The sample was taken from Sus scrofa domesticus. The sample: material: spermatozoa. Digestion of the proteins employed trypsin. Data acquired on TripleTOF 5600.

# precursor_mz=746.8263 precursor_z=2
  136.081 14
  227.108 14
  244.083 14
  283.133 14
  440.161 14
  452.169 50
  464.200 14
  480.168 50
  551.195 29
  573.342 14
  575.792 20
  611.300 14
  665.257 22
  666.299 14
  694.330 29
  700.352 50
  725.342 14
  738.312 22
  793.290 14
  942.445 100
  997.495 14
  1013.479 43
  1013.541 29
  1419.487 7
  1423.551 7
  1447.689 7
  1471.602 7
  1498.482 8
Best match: (-17.03)-QC(+57.02)AHAGGQPQNWR
Certainty: probable
Other possibilities: none close
PTMs: cyclisation to pyroglutamate on the N-terminus and carbamidomethylation on C2
Chemical formula: C62H89N23O19S
Taxon: Sus scrofa
Precursor neutral mass: 1491.638 Da
Matched peaks:
- y5, 700.352
- y8, 942.445
- y9, 1013.479
- y11 2+, 611.300
- b4, 480.168
- b5, 551.195
- b7, 665.257
- b8, 793.290
- a4, 452.169
- prec-NH3 2+, 738.312